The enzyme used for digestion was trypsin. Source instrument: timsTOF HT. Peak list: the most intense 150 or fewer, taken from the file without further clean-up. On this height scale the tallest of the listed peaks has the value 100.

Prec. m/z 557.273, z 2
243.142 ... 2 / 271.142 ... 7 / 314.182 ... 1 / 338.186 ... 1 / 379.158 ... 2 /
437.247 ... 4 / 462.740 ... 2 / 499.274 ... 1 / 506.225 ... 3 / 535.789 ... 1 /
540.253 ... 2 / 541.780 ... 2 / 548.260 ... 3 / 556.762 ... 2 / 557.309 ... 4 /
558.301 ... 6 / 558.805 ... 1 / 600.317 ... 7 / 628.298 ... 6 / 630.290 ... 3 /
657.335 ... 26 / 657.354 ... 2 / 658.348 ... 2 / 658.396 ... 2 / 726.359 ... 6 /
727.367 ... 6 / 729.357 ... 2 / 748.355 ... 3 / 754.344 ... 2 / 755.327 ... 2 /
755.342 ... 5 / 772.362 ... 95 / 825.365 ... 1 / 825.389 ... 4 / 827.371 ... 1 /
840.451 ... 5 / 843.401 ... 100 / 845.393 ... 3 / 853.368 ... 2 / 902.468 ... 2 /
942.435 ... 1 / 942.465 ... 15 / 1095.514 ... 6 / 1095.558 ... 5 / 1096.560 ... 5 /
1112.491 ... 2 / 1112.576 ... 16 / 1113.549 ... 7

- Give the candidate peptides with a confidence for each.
  GNVAN[Deamidated]GYVYR
Est. probability: 99%

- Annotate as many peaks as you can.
  y2	338.186
y3	437.247
y4	600.317
y5	657.335
y6	772.362
y7	843.401
y8	942.465
b3	271.142
y6-NH3	755.342
a3	243.142
p-H2O++	548.260